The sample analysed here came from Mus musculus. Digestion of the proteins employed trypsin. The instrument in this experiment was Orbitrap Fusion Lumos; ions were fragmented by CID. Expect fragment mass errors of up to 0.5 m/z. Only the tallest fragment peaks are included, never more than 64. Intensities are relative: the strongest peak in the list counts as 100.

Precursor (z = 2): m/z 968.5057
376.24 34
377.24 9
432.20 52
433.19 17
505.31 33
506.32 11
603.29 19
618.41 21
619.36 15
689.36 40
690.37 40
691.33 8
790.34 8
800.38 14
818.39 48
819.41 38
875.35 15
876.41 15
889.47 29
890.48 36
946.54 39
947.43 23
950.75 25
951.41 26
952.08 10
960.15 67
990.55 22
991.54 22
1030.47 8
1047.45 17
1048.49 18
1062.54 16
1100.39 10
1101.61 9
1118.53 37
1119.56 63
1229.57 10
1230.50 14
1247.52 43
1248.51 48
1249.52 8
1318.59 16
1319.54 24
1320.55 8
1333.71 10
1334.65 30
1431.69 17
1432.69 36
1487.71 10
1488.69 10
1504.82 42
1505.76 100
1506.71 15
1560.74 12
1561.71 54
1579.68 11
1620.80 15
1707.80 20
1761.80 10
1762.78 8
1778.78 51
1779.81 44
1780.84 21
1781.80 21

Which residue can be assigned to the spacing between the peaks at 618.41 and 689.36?
The difference is 70.95, which corresponds to alanine (A), residue mass 71.04.

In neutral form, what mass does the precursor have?
(m/z − 1.00728) × 2 = 1934.997 Da.

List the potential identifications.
{"(tmt)-SDGNSQGATAEAIEK(tmt)": "99%"}

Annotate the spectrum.
y1 = 376.24 | y1+i = 377.24 | b2 = 432.20 | b2+i = 433.19 | y2 = 505.31 | y2+i = 506.32 | b4 = 603.29 | y3 = 618.41 | y4 = 689.36 | a6 = 790.34 | b6-H2O = 800.38 | b6 or y5 = 818.39 | b7 = 875.35 | y6 = 889.47 | b8 = 946.54 | b8+i = 947.43 | y7 = 990.55 | b9-NH3 = 1030.47 | b9 = 1047.45 | b10-H2O = 1100.39 | y9 or b10 = 1118.53 | b11-H2O = 1229.57 | b11-NH3 = 1230.50 | b11 = 1247.52 | b12 = 1318.59 | y11 = 1333.71 | b13 = 1431.69 | y13-NH3 = 1487.71 | y13-NH3+i = 1488.69 | y13 = 1504.82 | b14 = 1560.74

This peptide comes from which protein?
Collagen alpha-1(VI) chain (Col6a1, Q04857), residues 940 to 954.

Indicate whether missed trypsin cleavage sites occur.
It has none.

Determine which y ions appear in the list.
y1, y2, y3, y4, y6, y7, y11 and y13.

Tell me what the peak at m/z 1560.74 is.
You are looking at b14 at m/z 1560.74, which corresponds to the first 14 residues (SDGNSQGATAEAIE), charge 1+.